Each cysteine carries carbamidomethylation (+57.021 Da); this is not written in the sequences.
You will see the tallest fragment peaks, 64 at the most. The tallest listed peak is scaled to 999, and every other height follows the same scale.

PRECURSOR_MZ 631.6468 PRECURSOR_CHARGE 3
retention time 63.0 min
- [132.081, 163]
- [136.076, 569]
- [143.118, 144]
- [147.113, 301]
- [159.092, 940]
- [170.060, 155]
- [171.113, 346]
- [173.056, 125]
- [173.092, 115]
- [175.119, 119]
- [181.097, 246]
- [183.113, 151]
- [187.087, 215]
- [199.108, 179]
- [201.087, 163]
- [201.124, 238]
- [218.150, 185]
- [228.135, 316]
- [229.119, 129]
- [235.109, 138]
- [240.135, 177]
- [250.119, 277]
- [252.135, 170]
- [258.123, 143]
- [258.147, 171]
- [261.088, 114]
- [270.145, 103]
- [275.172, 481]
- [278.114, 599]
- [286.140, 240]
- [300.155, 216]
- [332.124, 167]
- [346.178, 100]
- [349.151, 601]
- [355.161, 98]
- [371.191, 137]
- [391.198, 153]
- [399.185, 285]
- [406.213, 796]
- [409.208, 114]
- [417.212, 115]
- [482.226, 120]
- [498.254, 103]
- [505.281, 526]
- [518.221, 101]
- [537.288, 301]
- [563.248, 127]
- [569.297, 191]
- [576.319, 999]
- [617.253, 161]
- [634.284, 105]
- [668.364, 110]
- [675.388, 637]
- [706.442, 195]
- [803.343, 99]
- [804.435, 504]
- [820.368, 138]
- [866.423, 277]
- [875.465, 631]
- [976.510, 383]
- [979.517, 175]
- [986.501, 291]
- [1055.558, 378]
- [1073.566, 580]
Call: GDINYAWPTAEVAVMGAK
Certainty: high
Modified residues: none; Molecular formula: C85H129N21O26S; Calculated mass: 1891.9138 Da; Share of listed intensity explained: 83%; Bond coverage: 15 of 17; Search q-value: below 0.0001; Neutral mass: 1891.919 Da; Order not fixed by the main ion series: G1-D2, N4-Y5
Labelled peaks: {"Y immonium": 136.076, "int. VA-CO": 143.118, "y1": 147.113, "W immonium": 159.092, "int. VA": 171.113, "b2": 173.056, "int. TA": 173.092, "int. PT-H2O": 181.097, "int. PT": 199.108, "int. AE": 201.087, "y2-NH3": 201.124, "y2": 218.150, "int. IN": 228.135, "int. DI": 229.119, "int. YA": 235.109, "int. NY-CO": 250.119, "int. PTA-H2O": 252.135, "int. AW": 258.123, "a3": 258.147, "int. PTA": 270.145, "y3": 275.172, "int. NY": 278.114, "b3": 286.140, "int. AEV": 300.155, "int. NYA": 349.151, "int. AEVA": 371.191, "int. INY": 391.198, "int. PTAE": 399.185, "y4": 406.213, "int. PTAEV": 498.254, "y5": 505.281, "y11(2+)": 537.288, "b5": 563.248, "int. PTAEVA": 569.297, "y6": 576.319, "b6-NH3": 617.253, "b6": 634.284, "y7": 675.388, "b7-NH3": 803.343, "y8": 804.435, "b7": 820.368, "y9": 875.465, "y10": 976.510, "y11-H2O": 1055.558, "y11": 1073.566}

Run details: Digestion protease: trypsin. Fragmentation mode: HCD.